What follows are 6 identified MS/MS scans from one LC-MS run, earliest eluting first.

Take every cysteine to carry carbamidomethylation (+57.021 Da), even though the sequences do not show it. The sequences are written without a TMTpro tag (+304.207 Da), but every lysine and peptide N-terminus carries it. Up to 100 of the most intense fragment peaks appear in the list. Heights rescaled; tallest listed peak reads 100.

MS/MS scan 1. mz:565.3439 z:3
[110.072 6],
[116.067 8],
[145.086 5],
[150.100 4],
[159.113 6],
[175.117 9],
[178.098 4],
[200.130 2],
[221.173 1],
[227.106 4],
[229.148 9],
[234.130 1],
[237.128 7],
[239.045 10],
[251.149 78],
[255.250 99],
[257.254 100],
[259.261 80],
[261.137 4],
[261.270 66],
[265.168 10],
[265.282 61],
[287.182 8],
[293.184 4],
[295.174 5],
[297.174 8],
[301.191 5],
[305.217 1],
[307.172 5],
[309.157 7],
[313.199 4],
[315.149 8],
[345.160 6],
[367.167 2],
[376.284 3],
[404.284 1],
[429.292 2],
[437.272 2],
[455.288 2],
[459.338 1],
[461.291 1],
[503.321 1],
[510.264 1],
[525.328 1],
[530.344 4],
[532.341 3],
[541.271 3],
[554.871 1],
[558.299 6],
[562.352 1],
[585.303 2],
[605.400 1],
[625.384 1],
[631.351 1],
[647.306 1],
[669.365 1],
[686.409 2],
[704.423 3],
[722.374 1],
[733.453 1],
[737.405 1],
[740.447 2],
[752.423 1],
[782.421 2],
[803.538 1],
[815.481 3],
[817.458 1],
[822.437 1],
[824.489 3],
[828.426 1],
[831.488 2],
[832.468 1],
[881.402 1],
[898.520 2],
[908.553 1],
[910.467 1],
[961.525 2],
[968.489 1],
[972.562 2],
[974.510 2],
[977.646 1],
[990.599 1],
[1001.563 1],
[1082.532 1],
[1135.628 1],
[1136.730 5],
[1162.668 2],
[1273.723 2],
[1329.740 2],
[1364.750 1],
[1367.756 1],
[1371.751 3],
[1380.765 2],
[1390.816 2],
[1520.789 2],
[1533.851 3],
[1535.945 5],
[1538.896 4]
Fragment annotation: 175.117 = y1 +R; 558.299 = y5; 990.599 = y6 +K; 1162.668 = y8 +AT; 404.284 = b1 +V; 532.341 = b2 +Q; 704.423 = b4 +AT; 1136.730 = b5 +K; 541.271 = y5-NH3; 1273.723 = y9-NH3; 686.409 = b4-H2O; 376.284 = a1
Sequences that fit:
- VQATKPQASR 0.90
Calculated mass: 1693.0132 Da
Share of listed intensity explained: 5%
Bonds covered: 5 of 9

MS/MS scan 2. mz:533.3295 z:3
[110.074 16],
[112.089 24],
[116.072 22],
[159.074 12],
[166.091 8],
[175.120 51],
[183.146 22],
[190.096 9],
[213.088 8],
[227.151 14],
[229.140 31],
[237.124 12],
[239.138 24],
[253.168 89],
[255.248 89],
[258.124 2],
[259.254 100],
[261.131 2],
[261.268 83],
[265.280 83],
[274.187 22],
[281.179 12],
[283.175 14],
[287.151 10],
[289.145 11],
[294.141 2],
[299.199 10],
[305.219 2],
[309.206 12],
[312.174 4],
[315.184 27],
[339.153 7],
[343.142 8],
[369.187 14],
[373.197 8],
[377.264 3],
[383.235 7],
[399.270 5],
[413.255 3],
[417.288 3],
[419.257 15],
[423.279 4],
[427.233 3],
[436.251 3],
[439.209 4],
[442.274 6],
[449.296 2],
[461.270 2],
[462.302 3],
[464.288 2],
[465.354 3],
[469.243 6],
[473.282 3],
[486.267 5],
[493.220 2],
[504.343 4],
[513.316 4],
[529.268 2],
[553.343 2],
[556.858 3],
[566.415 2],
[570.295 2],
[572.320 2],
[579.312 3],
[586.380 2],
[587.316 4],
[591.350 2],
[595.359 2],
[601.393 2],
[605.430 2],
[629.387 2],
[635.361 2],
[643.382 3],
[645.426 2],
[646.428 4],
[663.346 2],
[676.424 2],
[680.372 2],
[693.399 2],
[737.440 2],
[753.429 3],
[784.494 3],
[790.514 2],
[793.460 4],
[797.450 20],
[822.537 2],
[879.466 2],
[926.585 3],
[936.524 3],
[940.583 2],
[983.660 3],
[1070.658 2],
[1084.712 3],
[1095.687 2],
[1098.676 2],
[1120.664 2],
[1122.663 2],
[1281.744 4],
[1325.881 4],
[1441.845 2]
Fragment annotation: 175.120 = y1 +R; 274.187 = y2 +V; 486.267 = y4 +PD; 587.316 = y5 +T; 797.450 = y7 +PL; 419.257 = b1 +N; 645.426 = b3 +LL; 556.858 = b7++; 469.243 = y4-NH3; 936.524 = y8-NH3; 784.494 = b4-NH3; 1095.687 = b7-NH3; 504.343 = a2
Sequences that fit:
- NLLRPLTPDVR 0.90
Calculated mass: 1596.9636 Da
Share of listed intensity explained: 13%
Bonds covered: 7 of 10

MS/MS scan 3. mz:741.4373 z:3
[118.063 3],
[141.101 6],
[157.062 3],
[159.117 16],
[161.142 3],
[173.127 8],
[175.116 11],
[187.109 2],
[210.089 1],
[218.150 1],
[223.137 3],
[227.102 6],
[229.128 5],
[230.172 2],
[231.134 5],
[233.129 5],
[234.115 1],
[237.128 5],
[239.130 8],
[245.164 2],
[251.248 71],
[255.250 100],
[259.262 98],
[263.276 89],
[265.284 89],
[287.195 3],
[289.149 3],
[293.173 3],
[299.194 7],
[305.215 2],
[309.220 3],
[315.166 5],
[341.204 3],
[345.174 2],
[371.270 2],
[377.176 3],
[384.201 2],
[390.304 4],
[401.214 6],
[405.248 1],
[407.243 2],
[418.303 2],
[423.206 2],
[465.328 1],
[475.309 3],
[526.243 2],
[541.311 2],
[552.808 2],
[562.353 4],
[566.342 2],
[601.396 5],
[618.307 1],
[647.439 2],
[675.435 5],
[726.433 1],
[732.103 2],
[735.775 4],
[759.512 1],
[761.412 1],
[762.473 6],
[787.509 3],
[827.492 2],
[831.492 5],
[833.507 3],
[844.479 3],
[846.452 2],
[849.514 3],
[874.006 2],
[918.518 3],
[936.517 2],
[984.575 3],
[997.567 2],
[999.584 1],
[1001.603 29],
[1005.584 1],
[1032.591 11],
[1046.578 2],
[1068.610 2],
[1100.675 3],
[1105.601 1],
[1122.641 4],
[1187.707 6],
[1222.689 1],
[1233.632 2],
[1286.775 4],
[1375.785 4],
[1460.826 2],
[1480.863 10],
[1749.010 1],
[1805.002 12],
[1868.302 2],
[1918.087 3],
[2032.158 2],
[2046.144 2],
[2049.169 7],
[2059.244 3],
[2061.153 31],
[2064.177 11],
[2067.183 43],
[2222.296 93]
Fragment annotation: 175.116 = y1 +R; 401.214 = y3 +PE; 833.507 = y4 +K; 1001.603 = y6 +PA; 1100.675 = y7 +V; 1187.707 = y8 +S; 1286.775 = y9 +V; 1460.826 = y11 +SS; 1805.002 = y15; 418.303 = b1 +I; 562.353 = b3 +GS; 675.435 = b4 +L; 762.473 = b5 +S; 849.514 = b6 +S; 936.517 = b7 +S; 1122.641 = b9 +VS; 984.575 = y6-NH3; 831.492 = b6-H2O; 918.518 = b7-H2O; 390.304 = a1; 647.439 = a4; 735.775 = parent-NH3+++; 2222.296 = parent; 305.215 = cleaved tag
Sequences that fit:
- IGSLSSSVSVPAKPER 0.90
Calculated mass: 2221.2927 Da
Share of listed intensity explained: 23%
Bonds covered: 12 of 15

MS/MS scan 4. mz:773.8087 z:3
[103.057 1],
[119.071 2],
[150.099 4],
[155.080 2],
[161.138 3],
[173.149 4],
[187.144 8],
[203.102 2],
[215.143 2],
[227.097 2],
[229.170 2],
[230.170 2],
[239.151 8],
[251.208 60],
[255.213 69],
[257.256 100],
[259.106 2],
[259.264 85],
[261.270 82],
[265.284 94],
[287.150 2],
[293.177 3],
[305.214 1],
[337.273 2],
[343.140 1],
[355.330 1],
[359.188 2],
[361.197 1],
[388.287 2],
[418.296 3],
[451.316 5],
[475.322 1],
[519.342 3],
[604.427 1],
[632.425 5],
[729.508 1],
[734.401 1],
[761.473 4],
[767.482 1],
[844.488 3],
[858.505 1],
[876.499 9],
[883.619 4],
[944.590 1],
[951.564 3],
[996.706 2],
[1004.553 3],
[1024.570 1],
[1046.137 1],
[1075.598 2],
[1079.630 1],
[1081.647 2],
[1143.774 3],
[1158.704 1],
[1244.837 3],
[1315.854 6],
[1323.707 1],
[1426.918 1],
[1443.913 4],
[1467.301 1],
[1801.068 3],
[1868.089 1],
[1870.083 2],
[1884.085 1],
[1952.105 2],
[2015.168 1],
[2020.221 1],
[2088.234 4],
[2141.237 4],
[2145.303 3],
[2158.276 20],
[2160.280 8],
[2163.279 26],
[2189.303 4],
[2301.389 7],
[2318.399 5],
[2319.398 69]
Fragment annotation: 451.316 = y1 +K; 883.619 = y2 +K; 996.706 = y3 +I; 1143.774 = y4 +F; 1244.837 = y5 +T; 1315.854 = y6 +A; 1443.913 = y7 +Q; 844.488 = y9++ +ED; 1801.068 = y10 +L; 951.564 = y11++ +T; 418.296 = b1 +L; 519.342 = b2 +T; 632.425 = b3 +L; 761.473 = b4 +E; 876.499 = b5 +D; 1004.553 = b6 +Q; 1075.598 = b7 +A; 1323.707 = b9 +TF; 1884.085 = y11-H2O; 604.427 = a3; 2319.398 = parent; 305.214 = cleaved tag
Sequences that fit:
- LTLEDQATFIKK 0.90
Calculated mass: 2318.4031 Da
Share of listed intensity explained: 18%
Bonds covered: 11 of 11

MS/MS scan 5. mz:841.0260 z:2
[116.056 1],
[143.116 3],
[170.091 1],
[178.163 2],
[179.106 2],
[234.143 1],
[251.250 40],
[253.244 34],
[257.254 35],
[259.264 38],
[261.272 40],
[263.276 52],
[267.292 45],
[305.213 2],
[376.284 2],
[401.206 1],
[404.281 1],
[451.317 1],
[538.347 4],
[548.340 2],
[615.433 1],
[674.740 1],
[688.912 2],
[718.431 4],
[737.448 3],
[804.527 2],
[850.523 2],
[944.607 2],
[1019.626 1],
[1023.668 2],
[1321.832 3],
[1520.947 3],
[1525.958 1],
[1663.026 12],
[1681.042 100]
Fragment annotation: 451.317 = y1 +K; 538.347 = y2 +S; 737.448 = y4 +AQ; 850.523 = y5 +L; 404.281 = b1 +V; 548.340 = b3 +GS; 718.431 = b5 +LG; 944.607 = b7 +LL; 376.284 = a1; 1681.042 = parent; 305.213 = cleaved tag
Sequences that fit:
- VGSLGLLAQSK 0.90
Calculated mass: 1680.0431 Da
Share of listed intensity explained: 28%
Bonds covered: 7 of 10

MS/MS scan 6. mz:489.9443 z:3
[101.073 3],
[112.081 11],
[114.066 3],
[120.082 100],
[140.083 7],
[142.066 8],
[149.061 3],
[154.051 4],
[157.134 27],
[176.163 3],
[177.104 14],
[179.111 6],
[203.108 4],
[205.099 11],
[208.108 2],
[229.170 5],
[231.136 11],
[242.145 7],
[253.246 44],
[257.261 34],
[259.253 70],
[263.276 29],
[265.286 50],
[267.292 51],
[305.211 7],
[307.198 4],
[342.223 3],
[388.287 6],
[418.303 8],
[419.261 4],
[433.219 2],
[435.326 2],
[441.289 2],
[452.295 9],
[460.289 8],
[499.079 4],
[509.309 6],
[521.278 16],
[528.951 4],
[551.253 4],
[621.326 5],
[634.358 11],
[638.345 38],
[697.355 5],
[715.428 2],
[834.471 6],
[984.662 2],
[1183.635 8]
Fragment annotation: 521.278 = y5; 634.358 = y6 +L; 509.309 = b2 +FG; 638.345 = b3 +E; 834.471 = b5 +PV; 433.219 = y4-NH3; 120.082 = imm(F); 305.211 = cleaved tag
Sequences that fit:
- FGEPVLAGFAR 0.90
Calculated mass: 1466.8206 Da
Share of listed intensity explained: 28%
Bonds covered: 4 of 10

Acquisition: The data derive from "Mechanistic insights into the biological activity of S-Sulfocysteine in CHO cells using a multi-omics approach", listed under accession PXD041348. Sample organism: Cricetulus griseus. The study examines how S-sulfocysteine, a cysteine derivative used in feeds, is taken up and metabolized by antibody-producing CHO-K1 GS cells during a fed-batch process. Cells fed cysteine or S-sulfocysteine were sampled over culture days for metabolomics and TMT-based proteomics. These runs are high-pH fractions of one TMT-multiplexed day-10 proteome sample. The sample: run type: fraction series; strain: CHO-K1 GS; material: cells; extract: tryptic peptides, high pH reversed-phase fraction; fraction: fraction 4. Digest: trypsin. Tandem mass spectra were obtained on timsTOF Pro.